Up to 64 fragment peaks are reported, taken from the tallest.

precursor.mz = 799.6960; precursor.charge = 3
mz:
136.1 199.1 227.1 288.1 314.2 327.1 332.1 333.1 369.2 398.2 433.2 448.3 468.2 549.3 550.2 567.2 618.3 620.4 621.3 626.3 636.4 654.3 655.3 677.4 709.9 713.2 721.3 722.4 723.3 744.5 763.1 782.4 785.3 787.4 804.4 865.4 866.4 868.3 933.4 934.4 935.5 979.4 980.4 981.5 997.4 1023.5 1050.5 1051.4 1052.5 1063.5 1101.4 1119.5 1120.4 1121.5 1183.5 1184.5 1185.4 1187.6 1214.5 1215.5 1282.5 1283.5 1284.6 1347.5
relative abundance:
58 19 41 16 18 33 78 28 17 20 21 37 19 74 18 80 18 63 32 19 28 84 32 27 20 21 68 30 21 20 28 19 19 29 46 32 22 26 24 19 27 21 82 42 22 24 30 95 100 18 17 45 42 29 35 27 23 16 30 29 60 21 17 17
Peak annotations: y(2) +LR 288.1 | y(3) +C[Carbamidomethyl] 448.3 | y(4) +T 549.3 | y(5) +A 620.4 | y(6) +T 721.3 | y(7) +M[Oxidation] 868.3 | y(8) +E 997.4 | y(10) +GE 1183.5 | b(3) +RPD 369.2 | b(4) +V 468.2 | b(5) +V 567.2 | b(6) +S 654.3 | b(9) +PGG 865.4 | b(9)^2 433.2 | b(10) +N[Deamidated] 980.4 | b(11) +A 1051.4 | b(12) +Y 1214.5 | y(8)-H2O 979.4 | y(20)-H2O^2 1063.5 | a(6) 626.3 | b(6)-H2O or b(13)^2 636.4 | imm(Y) 136.1 | y(4)+i 550.2 | y(5)+i 621.3 | b(6)+i 655.3 | y(6)+i 722.4 | b(9)+i 866.4 | b(10)+i 981.5 | y(10)+i 1184.5 | b(12)+i 1215.5
Leading candidate: RPDVVSPGGN[Deamidated]AYGEEM[Oxidation]TATC[Carbamidomethyl]LR (0.90)
Chemical formula: C98H157N29O37S2
Precursor error: -3.1 ppm
Backbone bonds with an ion: 15 of 21
Taxon: Trichodesmium erythraeum
Observed mass: 2396.066 Da

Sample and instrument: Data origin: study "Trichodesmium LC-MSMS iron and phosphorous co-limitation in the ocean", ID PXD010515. The sample analysed here came from Trichodesmium erythraeum IMS101. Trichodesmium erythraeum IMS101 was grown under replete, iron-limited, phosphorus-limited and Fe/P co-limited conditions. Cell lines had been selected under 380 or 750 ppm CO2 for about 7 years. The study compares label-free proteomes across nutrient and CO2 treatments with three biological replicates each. Recorded for this sample: strain: IMS101. Enzyme used for proteolysis: trypsin. Analysis was carried out on Orbitrap Fusion. Fragment m/z values are accurate only to about 0.5.